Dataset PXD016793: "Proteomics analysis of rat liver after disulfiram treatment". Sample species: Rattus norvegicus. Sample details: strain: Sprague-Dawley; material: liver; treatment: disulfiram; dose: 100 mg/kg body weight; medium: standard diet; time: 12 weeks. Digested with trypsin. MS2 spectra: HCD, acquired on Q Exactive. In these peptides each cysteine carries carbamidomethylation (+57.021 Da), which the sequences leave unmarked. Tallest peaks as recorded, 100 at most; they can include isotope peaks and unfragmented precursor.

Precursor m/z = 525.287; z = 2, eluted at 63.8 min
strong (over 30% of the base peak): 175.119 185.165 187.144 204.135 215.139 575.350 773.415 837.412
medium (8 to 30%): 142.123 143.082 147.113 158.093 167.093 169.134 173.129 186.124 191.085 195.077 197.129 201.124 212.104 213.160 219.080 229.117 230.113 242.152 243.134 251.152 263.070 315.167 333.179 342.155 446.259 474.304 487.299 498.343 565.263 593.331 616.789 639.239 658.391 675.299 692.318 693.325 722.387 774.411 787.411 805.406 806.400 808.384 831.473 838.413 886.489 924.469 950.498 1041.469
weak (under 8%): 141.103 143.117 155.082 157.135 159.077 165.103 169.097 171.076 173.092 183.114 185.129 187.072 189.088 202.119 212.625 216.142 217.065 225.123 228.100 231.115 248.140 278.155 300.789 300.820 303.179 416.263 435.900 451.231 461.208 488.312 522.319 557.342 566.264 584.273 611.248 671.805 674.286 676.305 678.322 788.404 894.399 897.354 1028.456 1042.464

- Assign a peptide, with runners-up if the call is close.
  1. VLDM(ox)TSVIR, probability 0.99

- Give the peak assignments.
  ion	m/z
y1-NH3	158.093
y1	175.119
a2	185.165
b2	213.160
y4	474.304
y5-H2O	557.342
y5	575.350
y6-CH4SO	658.391
y6	722.387
y7-CH4SO	773.415
y7	837.412
y7 13C	838.413
y8	950.498

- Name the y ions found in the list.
  y1, y4, y5, y6, y7 and y8.

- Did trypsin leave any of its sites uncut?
  No, none.

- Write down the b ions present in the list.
  b2.

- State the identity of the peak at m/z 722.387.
  What appears at m/z 722.387 is y6, namely the last 6 residues (MTSVIR), charge 1+.